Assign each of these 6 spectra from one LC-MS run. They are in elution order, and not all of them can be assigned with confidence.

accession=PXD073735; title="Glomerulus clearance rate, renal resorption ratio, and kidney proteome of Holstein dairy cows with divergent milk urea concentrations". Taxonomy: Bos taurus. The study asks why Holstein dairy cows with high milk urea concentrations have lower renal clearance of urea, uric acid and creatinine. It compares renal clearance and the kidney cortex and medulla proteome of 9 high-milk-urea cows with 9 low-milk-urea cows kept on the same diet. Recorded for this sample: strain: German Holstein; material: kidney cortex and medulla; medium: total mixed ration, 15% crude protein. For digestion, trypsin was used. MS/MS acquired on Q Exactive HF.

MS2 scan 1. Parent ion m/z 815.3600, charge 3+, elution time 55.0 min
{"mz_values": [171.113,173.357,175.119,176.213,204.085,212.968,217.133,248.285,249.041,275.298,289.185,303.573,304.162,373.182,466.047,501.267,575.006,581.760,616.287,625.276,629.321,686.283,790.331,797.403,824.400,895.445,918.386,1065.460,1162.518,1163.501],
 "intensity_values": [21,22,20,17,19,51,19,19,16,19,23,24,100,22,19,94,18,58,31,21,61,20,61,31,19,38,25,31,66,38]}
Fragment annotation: 289.185 y3+, 501.267 y5+, 616.287 y6+, 790.331 y7+, 918.386 y8+, 1162.518 y10+, 581.760 y10++, 625.276 y11++, 171.113 b2+, 1065.460 b10+, 373.182 int PFQ
Candidate: GISC[Propionamide]MNTTVSESPFQC[Propionamide]DPDAAK isolated at M+1, probability 90%
Mods: propionamide on C4 and propionamide on C16 | Source protein: Inorganic pyrophosphatase (PPA1, P37980) | Organism: Bos taurus | Order not shown by the fragments: G1-I2, S3-S10, P13-F14, P18-D19, A20-K22

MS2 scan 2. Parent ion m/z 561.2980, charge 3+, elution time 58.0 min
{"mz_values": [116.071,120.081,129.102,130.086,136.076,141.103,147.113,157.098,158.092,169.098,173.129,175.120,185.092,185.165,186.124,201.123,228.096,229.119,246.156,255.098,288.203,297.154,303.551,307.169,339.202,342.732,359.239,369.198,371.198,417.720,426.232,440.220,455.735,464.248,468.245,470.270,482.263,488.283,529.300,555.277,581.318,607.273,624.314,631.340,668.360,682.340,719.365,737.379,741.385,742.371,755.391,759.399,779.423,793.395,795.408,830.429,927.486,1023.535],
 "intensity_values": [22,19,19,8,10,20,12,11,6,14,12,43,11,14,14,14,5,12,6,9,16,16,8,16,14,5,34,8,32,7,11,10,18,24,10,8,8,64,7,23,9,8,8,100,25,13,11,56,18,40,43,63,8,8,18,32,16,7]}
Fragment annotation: 175.120 y1+, 288.203 y2+, 359.239 y3+, 488.283 y4+, 631.340 y5+, 759.399 y6+, 830.429 y7+, 927.486 y8+, 464.248 y8++, 185.092 b2+, 426.232 b4+, 555.277 b5+, 668.360 b6+, 755.391 b7+, 158.092 y1-NH3+, 470.270 y4-H2O+, 307.169 y5-H2O++, 741.385 y6-H2O+, 742.371 y6-NH3+, 371.198 y6-H2O++, 455.735 y8-NH3++, 737.379 b7-H2O+, 157.098 a2+, 141.103 int PA-CO, 169.098 int PA, 173.129 int LS-CO, 201.123 int LS, 297.154 int PAQ, 339.202 int PLQ, 468.245 int PLQE
Candidate: SPLQELSPAQE[Methyl]EALR, probability 90%
Mods: methylation on E11 | Source protein: 4-hydroxy-2-oxoglutarate aldolase, mitochondrial (HOGA1, Q0P5I5) | Organism: Bos taurus | Order not shown by the fragments: S1-P2, L3-Q4

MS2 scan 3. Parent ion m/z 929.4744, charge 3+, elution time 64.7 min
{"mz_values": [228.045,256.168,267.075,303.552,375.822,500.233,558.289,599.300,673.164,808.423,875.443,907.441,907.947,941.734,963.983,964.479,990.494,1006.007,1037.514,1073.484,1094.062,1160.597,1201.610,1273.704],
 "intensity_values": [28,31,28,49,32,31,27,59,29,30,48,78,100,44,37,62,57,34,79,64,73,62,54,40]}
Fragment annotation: 907.441 y17++, 963.983 y18++, 1037.514 y19++, 1094.062 y20++, 256.168 b3+, 500.233 b5+, 599.300 b6+, 875.443 y17-CH4SO++, 907.947 y17++ isotope, 964.479 y18++ isotope
Candidate: LAAEDVIFIGPDTHAIQAM[Oxidation]GDKIESK isolated at M+1, probability 60%

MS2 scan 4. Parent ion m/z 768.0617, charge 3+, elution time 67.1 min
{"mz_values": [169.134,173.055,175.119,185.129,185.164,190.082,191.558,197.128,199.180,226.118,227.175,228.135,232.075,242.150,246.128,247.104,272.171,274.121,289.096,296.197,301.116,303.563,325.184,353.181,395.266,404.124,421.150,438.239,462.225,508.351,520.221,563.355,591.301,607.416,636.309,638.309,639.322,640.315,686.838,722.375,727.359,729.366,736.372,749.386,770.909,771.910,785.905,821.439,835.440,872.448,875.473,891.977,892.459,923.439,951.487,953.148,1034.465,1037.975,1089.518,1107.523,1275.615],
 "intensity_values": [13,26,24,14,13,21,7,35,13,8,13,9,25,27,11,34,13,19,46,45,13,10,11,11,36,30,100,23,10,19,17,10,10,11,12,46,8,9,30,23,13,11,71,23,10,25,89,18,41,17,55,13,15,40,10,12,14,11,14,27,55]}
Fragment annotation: 190.082 y2+, 247.104 y3+, 421.150 y4+, 520.221 y5+, 242.150 b2+, 636.309 b6+, 749.386 b7+, 923.439 b8+, 462.225 b8++, 1107.523 b10+, 1275.615 b12+, 638.309 b12++, 686.838 b13++, 736.372 b14++, 785.905 b15++, 835.440 b16++, 891.977 b17++, 173.055 y2-NH3+, 404.124 y4-NH3+, 1089.518 b10-H2O+, 727.359 b14-H2O++, 169.134 int PV-CO, 197.128 int PV, 232.075 int C[Propionamide]G, 246.128 int VC[Propionamide]-CO, 274.121 int VC[Propionamide], 289.096 int C[Propionamide]GG, 296.197 int PVV, 353.181 int PSPA, 395.266 int PVVV, 508.351 int PVVVI, 563.355 int PAPVVV, 607.416 int PVVVIV
Candidate: LQAEGHLC[Propionamide]PSPAPVVVIVC[Propionamide]GGN, probability 99%
Mods: propionamide on C8 and propionamide on C19 | Source protein: L-serine deaminase (SDSL, A5PKH5) | Organism: Bos taurus | Order not shown by the fragments: L1-Q2, A3-H6, P9-S10, P11-A12, G21-N22

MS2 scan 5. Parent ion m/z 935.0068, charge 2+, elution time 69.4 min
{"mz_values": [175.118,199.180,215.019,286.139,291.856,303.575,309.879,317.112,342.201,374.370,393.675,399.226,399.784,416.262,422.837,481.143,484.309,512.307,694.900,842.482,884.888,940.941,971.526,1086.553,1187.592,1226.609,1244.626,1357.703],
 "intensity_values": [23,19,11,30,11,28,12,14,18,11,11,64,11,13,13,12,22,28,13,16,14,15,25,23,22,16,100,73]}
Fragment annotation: 175.118 y1+, 416.262 y3+, 842.482 y7+, 971.526 y8+, 1086.553 y9+, 1187.592 y10+, 1244.626 y11+, 1357.703 y12+, 342.201 b3+, 399.226 b4+, 512.307 b5+, 1226.609 y11-H2O+, 199.180 a2+, 484.309 a5+, 286.139 int IDG
Candidate: IIDGILGTDEGQQILQR, probability 99%
Mods: none | Source protein: Nuclear mitotic apparatus protein 1 (NUMA1, A0ABI0P0E9) | Organism: Bos taurus | Order not shown by the fragments: I1-D3, G11-I14, L15-Q16

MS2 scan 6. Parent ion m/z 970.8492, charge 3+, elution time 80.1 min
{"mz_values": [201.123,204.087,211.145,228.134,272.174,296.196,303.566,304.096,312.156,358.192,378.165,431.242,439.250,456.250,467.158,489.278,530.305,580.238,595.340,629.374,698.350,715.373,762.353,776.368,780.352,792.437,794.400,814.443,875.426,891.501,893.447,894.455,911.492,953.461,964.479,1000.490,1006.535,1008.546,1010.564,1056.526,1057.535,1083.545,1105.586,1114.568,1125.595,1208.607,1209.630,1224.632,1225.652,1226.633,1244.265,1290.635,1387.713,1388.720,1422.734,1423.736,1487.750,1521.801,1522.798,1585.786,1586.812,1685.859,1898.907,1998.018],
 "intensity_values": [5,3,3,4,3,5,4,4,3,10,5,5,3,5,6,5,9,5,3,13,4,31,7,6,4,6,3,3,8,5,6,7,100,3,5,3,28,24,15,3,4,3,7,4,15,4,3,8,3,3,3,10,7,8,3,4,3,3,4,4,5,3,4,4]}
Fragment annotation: 489.278 y4+, 715.373 y6+, 358.192 y6++, 814.443 y7+, 911.492 y8+, 456.250 y8++, 1010.564 y9+, 1125.595 y10+, 1387.713 y12+, 1008.546 y18++, 201.123 b2+, 780.352 b6+, 893.447 b7+, 1224.632 b10+, 1422.734 b12+, 1521.801 b13+, 1998.018 b17+, 698.350 y6-NH3+, 894.455 y8-NH3+, 296.196 b3-H2O+, 762.353 b6-H2O+, 875.426 b7-H2O+, 211.145 int LP, 228.134 int VQ, 304.096 int C[Propionamide]E, 312.156 int DVP, 378.165 int YVD, 431.242 int PPHV, 467.158 int C[Propionamide]EY, 530.305 int PPHVV, 629.374 int PPHVVV, 1388.720 y12+ isotope, 1423.736 b12+ isotope, 1522.798 b13+ isotope
Candidate: VTIC[Propionamide]EYLPPHVVVYVDVPVPEVQSR isolated at M+2, probability 99%
Mods: propionamide on C4 | Source protein: NADH dehydrogenase [ubiquinone] 1 alpha subcomplex subunit 10, mitochondrial (NDUFA10, P34942) | Organism: Bos taurus | Order not shown by the fragments: V1-T2, I3-Y6, P8-H10, Y14-V15, P20-E21, V22-R25